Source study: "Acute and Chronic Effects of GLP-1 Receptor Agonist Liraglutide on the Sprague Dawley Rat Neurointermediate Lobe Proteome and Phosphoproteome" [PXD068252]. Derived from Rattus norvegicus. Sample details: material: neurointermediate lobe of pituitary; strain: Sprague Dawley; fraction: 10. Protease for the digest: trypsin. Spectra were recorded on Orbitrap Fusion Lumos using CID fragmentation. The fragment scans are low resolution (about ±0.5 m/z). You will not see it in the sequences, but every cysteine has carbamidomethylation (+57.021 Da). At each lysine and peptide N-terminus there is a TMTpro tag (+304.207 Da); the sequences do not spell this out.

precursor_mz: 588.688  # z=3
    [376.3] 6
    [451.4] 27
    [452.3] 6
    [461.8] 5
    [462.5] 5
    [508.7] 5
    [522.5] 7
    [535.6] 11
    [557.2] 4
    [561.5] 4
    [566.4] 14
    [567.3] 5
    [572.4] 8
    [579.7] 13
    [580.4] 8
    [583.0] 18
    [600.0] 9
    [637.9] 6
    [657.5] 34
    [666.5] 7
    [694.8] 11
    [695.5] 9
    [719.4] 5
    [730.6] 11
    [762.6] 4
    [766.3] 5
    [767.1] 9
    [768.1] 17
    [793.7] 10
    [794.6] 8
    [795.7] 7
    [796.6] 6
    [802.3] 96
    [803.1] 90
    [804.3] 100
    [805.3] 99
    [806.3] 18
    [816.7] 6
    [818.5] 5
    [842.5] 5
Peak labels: {"y1+ +K": 451.4, "y2+ +D": 566.4, "y3+ +E": 695.5, "y4+ +F": 842.5, "y5++ +K": 637.9, "y6++ +N": 694.8, "b1+ +A": 376.3, "b4++ +NKF": 535.6, "b5++ +E": 600.0, "b6++ +D": 657.5, "p-H2O+++": 583.0, "y1+ 13C": 452.3, "y2+ 13C": 567.3}
Hits:
  ANKFEDK (secure, 99%)
Molecular formula: C61[13C]21H133N13[15N]6O22; Calculated mass: 1763.0399 Da; Explained intensity: 22%; From protein: Protein disulfide-isomerase A3 (Pdia3, P11598); Stretches of unproven order: none